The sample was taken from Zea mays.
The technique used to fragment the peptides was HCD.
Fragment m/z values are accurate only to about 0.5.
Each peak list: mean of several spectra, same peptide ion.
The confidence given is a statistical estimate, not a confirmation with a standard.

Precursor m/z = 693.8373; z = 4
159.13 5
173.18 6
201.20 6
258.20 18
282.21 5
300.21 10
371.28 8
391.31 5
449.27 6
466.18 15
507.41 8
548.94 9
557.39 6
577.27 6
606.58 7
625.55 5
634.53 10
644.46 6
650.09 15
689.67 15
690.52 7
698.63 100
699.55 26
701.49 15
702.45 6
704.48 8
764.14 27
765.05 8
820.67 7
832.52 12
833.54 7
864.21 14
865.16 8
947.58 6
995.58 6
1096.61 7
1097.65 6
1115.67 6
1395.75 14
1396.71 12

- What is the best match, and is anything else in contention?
  SGIIWFDQVSLMPSDTYMGHGFRK [99%]

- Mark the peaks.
  * 507.41 = y4
* 644.46 = y5
* 701.49 = y6
* 832.52 = y7
* 995.58 = y8
* 1096.61 = y9
* 548.94 = y9++
* 606.58 = y10++
* 650.09 = y11++
* 1395.75 = y12
* 698.63 = y12++
* 466.18 = y12+++
* 764.14 = y13++
* 820.67 = y14++
* 864.21 = y15++
* 258.20 = b3
* 371.28 = b4
* 557.39 = b5
* 704.48 = b6
* 947.58 = b8
* 1115.67 = b10-H2O
* 159.13 = immonium W
* 702.45 = y6 isotope
* 833.54 = y7 isotope
* 1097.65 = y9 isotope
* 1396.71 = y12 isotope